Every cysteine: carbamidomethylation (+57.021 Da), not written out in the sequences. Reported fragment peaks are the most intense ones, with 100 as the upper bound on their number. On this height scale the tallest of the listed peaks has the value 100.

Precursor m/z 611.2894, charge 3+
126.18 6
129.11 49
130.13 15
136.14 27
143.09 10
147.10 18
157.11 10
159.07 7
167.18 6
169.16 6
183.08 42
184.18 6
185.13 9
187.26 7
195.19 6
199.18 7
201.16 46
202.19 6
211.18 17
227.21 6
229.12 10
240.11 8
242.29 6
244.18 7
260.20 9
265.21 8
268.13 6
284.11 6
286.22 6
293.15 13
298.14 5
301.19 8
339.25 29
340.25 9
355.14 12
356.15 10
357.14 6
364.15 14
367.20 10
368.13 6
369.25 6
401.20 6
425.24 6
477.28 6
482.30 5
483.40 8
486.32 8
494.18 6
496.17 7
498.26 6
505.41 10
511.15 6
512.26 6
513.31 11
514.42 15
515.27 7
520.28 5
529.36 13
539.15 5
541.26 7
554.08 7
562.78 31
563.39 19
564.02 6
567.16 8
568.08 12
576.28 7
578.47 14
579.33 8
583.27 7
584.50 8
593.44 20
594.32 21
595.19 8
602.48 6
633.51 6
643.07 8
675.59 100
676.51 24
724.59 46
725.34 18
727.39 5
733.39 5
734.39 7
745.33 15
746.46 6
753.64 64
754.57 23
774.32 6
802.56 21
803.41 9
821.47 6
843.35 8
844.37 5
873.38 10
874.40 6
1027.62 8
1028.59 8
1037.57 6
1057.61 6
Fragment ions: 129.11 [y(1)-H2O], 136.14 [imm Y], 147.10 [y(1)], 159.07 [imm W], 201.16 [a(2)], 211.18 [b(2)-H2O], 229.12 [b(2)], 260.20 [y(2)], 268.13 [b(3)-H2O], 286.22 [b(3)], 367.20 [b(4)-H2O], 529.36 [y(9)-H3PO4++ or y(13)-H2O+++], 578.47 [y(9)++], 643.07 [y(10)++], 675.59 [y(11)-H3PO4++], 724.59 [y(11)++], 745.33 [y(6)-H3PO4], 746.46 [y(6)-H3PO4 13C], 753.64 [y(13)-H3PO4++], 802.56 [y(13)++], 873.38 [y(7)-H3PO4], 874.40 [y(7)-H3PO4 13C], 1057.61 [y(9)-H3PO4]
Shortlist:
#1 EVGVYEALKDDS(ph)WLK: 99%
Molecular formula: C80H123N18O29P
Bonds covered: 7 of 14
From protein: Malate dehydrogenase, cytoplasmic (MDH1, P40925)
Protein positions: 206-220
Order not fixed by the main ion series: E1-V2, A7-W13

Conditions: Species of origin: Homo sapiens. The sample: material: fresh frozen brain tissue; clinical group: normal brain. Source instrument: Orbitrap Fusion Lumos. MS2 resolution: low (0.5 m/z tolerance).